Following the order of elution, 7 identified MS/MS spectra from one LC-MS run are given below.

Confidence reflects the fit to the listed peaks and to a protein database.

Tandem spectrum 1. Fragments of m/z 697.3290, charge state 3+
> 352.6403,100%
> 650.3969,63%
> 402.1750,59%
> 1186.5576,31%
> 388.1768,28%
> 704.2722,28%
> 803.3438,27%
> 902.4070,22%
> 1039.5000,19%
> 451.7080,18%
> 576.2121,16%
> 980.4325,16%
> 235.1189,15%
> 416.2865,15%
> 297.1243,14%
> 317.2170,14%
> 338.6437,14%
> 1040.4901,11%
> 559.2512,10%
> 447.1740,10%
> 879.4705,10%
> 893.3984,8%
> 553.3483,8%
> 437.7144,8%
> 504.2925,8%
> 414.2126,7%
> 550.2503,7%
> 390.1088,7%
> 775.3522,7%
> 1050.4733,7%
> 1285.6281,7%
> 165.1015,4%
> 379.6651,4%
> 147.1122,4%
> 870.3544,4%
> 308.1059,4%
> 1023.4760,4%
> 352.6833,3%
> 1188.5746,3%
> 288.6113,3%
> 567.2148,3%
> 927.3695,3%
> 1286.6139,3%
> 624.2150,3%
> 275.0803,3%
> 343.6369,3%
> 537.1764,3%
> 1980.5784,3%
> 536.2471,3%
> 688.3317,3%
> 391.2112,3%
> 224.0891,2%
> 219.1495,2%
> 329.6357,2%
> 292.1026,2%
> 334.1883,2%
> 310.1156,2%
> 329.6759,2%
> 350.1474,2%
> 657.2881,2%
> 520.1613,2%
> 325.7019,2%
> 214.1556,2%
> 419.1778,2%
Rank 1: HGDHEQVVFC[+57.0215]NDPHVGLK at M+2
Assignment confidence: 0.99
What each peak is: 352.64 is b6(2+) | 650.40 is y6 | 402.18 is b7(2+) | 1186.56 is y10 | 704.27 is b6 | 803.34 is b7 | 902.41 is b8 | 1039.50 is y9 | 451.71 is b8(2+) | 576.21 is b5 | 235.12 is int. PH | 416.29 is y4 | 317.22 is y3 | 447.17 is b4 | 879.47 is y8 | 553.35 is y5 | 504.29 is int. PHVGL | 390.11 is int. C[+57.0215]ND | 1285.63 is y11 | 147.11 is y1 | 308.11 is int. FC[+57.0215] | 288.61 is b5(2+) | 275.08 is int. C[+57.0215]N | 343.64 is b6-H2O(2+) | 537.18 is int. FC[+57.0215]ND | 391.21 is int. PHVG | 224.09 is b4(2+) | 292.10 is b3-H2O | 334.19 is int. PHV | 310.12 is b3 | 350.15 is int. DPH | 325.70 is y6(2+) | 419.18 is a4

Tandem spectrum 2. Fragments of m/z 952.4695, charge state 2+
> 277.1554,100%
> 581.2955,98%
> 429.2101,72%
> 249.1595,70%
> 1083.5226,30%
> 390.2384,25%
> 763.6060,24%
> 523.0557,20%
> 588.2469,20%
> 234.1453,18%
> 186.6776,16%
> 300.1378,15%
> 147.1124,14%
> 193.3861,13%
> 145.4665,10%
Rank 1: YLIVESDVNTTSPSYSK at M+1
Assignment confidence: 0.90
What each peak is: 277.16 is b2 | 581.30 is y5 | 249.16 is a2 | 1083.52 is y10 | 390.24 is b3 | 234.15 is y2 | 147.11 is y1

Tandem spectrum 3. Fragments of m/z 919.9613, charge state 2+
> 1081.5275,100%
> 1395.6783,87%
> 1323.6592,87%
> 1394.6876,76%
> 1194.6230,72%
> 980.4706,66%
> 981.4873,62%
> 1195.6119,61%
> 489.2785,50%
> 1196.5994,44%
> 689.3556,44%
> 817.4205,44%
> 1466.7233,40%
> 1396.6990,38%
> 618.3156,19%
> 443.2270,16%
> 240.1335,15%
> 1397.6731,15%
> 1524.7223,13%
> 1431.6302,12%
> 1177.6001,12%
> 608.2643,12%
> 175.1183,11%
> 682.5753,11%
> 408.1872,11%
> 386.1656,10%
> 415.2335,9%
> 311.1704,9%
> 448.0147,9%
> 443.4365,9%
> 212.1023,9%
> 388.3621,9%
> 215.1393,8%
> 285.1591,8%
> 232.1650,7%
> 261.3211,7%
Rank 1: GTVNAAELTYQAESINR at M+2
Assignment confidence: 0.99
What each peak is: 1081.53 is y9 | 1323.66 is y11 | 1394.69 is y12 | 1194.62 is y10 | 980.47 is y8 | 489.28 is y4 | 689.36 is y6 | 817.42 is y7 | 618.32 is y5 | 443.23 is b5 | 240.13 is b3-H2O | 1177.60 is y10-NH3 | 175.12 is y1 | 386.17 is int. NAAE | 415.23 is a5 | 215.14 is int. LT

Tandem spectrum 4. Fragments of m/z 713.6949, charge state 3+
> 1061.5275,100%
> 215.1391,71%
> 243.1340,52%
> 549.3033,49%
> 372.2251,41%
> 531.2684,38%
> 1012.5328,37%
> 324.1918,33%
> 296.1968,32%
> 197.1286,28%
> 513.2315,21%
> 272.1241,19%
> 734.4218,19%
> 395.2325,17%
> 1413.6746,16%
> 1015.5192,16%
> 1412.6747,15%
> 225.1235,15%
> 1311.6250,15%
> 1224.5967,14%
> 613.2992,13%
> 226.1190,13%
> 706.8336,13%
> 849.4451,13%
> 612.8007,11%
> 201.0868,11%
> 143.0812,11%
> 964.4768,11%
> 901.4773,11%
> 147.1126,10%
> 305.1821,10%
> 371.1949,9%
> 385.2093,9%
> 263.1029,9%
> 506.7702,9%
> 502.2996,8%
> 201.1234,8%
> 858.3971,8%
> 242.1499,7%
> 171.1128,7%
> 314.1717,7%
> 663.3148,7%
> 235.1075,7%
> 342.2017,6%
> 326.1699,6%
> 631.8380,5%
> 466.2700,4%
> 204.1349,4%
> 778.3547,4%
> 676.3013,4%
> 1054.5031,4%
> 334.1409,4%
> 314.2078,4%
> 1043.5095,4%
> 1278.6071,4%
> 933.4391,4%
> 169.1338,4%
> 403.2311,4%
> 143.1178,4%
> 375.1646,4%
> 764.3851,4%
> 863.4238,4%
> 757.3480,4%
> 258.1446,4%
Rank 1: ELVAAEITSYPDDGKPFTGK at M+1
Assignment confidence: 0.99
What each peak is: 1061.53 is y10 | 215.14 is a2 | 243.13 is b2 | 549.30 is y5 | 531.27 is y10(2+) | 324.19 is b3-H2O | 513.23 is int. PDDGK | 272.12 is int. AAE | 734.42 is y7 | 395.23 is b4-H2O | 1413.67 is y13+i | 1412.67 is y13 | 225.12 is b2-H2O | 1311.63 is y12 | 1224.60 is y11 | 613.30 is y11(2+)+i | 706.83 is y13(2+) | 849.45 is y8 | 612.80 is y11(2+) | 201.09 is int. AE | 143.08 is int. AA | 964.48 is y9 | 147.11 is y1 | 305.18 is y3 | 371.19 is int. VAAE | 385.21 is int. AAEI | 242.15 is int. VAA | 171.11 is int. VA | 314.17 is int. AEI | 342.20 is b3 | 466.27 is b5-H2O | 204.13 is y2 | 314.21 is a3 | 1043.51 is y10-H2O | 143.12 is int. VA-CO | 863.42 is y16(2+)

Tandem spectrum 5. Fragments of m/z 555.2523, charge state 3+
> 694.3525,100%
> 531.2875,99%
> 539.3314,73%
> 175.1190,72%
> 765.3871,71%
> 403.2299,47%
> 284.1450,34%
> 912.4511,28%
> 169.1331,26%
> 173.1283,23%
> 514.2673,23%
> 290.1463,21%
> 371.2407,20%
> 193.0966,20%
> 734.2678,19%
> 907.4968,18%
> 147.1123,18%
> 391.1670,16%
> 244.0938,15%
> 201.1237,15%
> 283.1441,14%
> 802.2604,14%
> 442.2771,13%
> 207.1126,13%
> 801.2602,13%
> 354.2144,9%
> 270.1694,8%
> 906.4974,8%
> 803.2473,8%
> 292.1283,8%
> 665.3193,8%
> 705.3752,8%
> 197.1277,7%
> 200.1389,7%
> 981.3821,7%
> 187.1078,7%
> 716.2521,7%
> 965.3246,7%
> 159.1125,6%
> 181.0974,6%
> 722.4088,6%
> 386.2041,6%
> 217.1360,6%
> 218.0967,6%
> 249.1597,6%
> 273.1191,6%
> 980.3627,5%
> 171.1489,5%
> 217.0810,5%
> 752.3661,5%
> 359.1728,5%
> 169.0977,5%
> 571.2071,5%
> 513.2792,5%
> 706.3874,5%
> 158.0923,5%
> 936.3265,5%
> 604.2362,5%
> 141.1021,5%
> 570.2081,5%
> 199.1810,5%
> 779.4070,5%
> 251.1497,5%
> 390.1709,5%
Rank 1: AGNEESYFAYQLDR at M+1
Assignment confidence: 0.95
What each peak is: 694.35 is y5 | 531.29 is y4 | 175.12 is y1 | 765.39 is y6 | 403.23 is y3 | 912.45 is y7 | 514.27 is y4-NH3 | 290.15 is y2 | 734.27 is b7-NH3 | 244.09 is int. NE | 292.13 is int. YQ | 386.20 is y3-NH3 | 273.12 is y2-NH3 | 217.08 is int. ES | 513.28 is y4-H2O | 158.09 is y1-NH3

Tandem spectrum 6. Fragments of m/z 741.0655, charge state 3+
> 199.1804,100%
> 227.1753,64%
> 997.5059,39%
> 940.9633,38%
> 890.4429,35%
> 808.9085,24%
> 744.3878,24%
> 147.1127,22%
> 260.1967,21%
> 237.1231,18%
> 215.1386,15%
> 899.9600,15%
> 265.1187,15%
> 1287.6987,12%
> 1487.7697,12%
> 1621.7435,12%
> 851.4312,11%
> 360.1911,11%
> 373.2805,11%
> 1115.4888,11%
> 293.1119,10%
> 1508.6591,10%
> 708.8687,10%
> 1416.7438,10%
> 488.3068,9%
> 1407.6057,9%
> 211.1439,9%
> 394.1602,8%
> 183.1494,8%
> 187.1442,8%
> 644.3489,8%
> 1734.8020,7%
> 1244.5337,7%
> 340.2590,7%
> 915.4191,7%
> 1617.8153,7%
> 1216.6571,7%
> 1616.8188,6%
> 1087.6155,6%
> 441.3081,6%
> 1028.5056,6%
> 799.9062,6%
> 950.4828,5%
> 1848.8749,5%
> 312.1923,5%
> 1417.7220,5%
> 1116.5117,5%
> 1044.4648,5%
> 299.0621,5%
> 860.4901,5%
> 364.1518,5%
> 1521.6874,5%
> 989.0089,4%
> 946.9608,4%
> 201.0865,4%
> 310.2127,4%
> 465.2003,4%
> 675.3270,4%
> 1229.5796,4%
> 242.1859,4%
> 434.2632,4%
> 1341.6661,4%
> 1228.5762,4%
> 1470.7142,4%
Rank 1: LILTYEAEAENIRTDDIIK at M+1
Assignment confidence: 0.99
What each peak is: 199.18 is a2 | 227.18 is b2 | 997.51 is y17(2+) | 940.96 is y16(2+) | 890.44 is y15(2+) | 808.91 is y14(2+) | 744.39 is y13(2+) | 147.11 is y1 | 260.20 is y2 | 237.12 is int. TY-CO | 215.14 is int. LT | 265.12 is int. TY | 1287.70 is y11 | 1487.77 is y13 | 373.28 is y3 | 293.11 is int. YE | 708.87 is y12(2+) | 1416.74 is y12 | 488.31 is y4 | 394.16 is int. TYE | 187.14 is y3(2+) | 644.35 is y11(2+) | 340.26 is b3 | 1617.82 is y14+i | 1216.66 is y10 | 1616.82 is y14 | 1087.62 is y9 | 441.31 is b4 | 799.91 is y14-H2O(2+) | 860.49 is y7 | 364.15 is int. YEA | 201.09 is int. EA | 465.20 is int. TYEA | 242.19 is y2-H2O

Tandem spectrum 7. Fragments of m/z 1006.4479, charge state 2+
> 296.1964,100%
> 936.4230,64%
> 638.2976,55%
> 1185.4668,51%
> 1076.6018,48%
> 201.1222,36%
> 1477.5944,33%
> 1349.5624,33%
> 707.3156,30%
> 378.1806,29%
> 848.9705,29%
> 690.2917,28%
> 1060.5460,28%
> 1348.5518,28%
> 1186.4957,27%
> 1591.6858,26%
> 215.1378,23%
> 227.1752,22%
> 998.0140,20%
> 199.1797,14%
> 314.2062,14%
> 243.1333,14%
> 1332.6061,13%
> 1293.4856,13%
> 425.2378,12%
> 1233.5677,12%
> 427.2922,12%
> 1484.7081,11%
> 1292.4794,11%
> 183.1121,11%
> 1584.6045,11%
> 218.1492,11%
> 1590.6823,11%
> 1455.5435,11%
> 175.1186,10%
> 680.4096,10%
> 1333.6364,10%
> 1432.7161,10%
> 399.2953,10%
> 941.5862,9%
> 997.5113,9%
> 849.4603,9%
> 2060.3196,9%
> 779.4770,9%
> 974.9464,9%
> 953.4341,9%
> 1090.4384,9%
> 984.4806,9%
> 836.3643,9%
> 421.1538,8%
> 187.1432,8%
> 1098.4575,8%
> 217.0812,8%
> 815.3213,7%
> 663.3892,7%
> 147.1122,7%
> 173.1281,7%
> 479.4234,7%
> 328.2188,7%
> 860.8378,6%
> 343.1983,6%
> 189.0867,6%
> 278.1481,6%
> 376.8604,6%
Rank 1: VTIIEYSDFEC[+57.0215]PYC[+57.0215]SK at M+1
Assignment confidence: 0.90
What each peak is: 296.20 is b3-H2O | 201.12 is b2 | 314.21 is b3 | 1293.49 is y10+i | 427.29 is b4 | 1292.48 is y10 | 183.11 is b2-H2O | 1584.60 is y12 | 1455.54 is y11 | 399.30 is a4 | 1090.44 is y8 | 421.15 is int. C[+57.0215]PY | 147.11 is y1 | 173.13 is a2

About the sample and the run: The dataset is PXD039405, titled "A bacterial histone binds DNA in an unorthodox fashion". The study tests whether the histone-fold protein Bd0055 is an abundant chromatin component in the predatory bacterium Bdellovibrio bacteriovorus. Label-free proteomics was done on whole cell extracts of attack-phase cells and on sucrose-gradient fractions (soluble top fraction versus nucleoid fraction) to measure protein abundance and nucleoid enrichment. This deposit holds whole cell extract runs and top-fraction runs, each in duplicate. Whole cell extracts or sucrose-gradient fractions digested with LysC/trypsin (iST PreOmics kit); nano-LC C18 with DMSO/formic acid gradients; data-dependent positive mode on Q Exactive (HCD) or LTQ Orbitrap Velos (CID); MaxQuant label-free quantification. Conditions of this sample: organism: Bdellovibrio bacteriovorus; material: cells; extract: whole cell extract; method: Q Exactive, HCD, 120 min gradient. Protein digestion was performed with trypsin. Dissociation method: HCD.